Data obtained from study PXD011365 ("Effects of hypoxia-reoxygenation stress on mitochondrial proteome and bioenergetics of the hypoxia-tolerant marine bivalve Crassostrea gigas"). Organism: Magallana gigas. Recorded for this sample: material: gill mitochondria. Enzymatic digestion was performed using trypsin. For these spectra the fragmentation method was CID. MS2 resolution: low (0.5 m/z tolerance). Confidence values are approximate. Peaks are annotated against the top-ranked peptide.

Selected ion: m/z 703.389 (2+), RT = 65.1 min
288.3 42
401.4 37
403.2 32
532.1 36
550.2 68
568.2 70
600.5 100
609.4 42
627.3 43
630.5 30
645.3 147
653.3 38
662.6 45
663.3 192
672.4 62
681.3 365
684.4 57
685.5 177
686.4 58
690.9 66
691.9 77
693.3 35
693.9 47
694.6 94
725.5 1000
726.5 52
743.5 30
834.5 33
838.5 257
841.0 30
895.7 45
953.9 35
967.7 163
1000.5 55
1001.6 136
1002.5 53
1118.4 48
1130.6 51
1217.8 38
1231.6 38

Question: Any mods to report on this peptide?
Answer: Negative.

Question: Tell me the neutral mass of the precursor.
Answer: 1404.763 Da [(m/z − 1.00728) × 2].

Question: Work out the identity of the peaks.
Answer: [(288.3, "y(2)"), (401.4, "y(3)"), (725.5, "y(6)"), (838.5, "y(7)"), (967.7, "y(8)"), (1130.6, "y(9)"), (1217.8, "y(10)"), (609.4, "y(10)++"), (568.2, "b(5)"), (681.3, "b(6)"), (1118.4, "b(10)"), (1231.6, "b(11)"), (600.5, "y(10)-H2O++"), (550.2, "b(5)-H2O"), (663.3, "b(6)-H2O"), (694.6, "precursor-H2O++"), (726.5, "y(6) isotope")]

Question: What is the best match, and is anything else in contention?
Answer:
* TSSYEIPNLILR [confident]

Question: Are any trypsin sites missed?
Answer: Missed cleavages: none.